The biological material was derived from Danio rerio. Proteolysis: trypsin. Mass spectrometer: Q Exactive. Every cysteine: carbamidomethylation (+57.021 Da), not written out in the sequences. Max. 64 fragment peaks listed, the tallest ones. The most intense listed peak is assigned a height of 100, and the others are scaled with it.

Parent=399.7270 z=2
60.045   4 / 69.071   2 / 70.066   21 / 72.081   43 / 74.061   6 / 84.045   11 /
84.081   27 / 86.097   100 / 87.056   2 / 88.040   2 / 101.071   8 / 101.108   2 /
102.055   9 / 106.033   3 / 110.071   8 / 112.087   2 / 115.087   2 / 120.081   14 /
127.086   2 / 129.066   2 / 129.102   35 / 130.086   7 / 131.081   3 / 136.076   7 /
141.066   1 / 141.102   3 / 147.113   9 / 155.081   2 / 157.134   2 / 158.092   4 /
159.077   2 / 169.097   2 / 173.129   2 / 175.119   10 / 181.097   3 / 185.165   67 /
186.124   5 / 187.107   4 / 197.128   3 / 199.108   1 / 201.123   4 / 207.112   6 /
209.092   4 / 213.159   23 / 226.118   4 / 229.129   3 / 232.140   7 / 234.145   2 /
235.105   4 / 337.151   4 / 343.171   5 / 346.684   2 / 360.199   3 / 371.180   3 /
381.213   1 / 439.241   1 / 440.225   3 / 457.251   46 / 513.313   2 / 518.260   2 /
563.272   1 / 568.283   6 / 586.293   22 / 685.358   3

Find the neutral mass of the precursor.
The calculation (m/z − 1.00728) × 2 returns 797.439 Da.

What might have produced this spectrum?
LVEPQGR - near certain, 99%

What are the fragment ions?
70.066 → immonium P
72.081 → immonium V
84.045 → immonium E-H2O
86.097 → immonium L/I
101.071 → immonium Q
102.055 → immonium E
112.087 → immonium R-NH3
158.092 → y1-NH3
175.119 → y1
185.165 → a2
213.159 → b2
226.118 → internal PQ
229.129 → y4++
232.140 → y2
343.171 → y3-NH3
360.199 → y3
439.241 → y4-H2O
440.225 → y4-NH3
457.251 → y4
568.283 → y5-H2O
586.293 → y5
685.358 → y6